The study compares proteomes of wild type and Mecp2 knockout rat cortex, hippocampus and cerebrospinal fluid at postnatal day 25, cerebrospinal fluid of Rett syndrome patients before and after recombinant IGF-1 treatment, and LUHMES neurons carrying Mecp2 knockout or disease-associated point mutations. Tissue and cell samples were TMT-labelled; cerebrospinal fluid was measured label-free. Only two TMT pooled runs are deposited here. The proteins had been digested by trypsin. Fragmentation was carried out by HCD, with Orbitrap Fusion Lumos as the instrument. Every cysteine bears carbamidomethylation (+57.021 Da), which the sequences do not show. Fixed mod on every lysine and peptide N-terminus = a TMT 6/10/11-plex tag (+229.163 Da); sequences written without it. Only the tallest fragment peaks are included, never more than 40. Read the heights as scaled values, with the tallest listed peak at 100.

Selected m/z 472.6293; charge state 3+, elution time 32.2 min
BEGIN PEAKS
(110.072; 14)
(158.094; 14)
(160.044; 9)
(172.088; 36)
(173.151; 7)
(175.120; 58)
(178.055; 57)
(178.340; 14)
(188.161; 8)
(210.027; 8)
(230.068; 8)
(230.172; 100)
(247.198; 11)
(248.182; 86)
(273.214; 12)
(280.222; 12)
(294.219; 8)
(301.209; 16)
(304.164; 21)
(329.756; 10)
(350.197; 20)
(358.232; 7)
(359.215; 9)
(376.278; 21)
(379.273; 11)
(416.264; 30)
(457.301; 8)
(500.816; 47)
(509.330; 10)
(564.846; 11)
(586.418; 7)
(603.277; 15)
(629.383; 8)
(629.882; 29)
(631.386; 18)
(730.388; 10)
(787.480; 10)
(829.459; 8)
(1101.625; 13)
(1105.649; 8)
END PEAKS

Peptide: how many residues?
Length: 8 residues.

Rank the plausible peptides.
- KVAQDQLR, probability 0.99

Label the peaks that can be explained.
158.094  y1-NH3+
175.120  y1+
230.172  intact tag
294.219  b1++
379.273  b3++
416.264  y3+
500.816  b5++
564.846  b6++
730.388  y6+
829.459  y7+

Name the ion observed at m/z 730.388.
The annotation at m/z 730.388 is y6+, which stands for the last 6 residues (AQDQLR), charge 1+.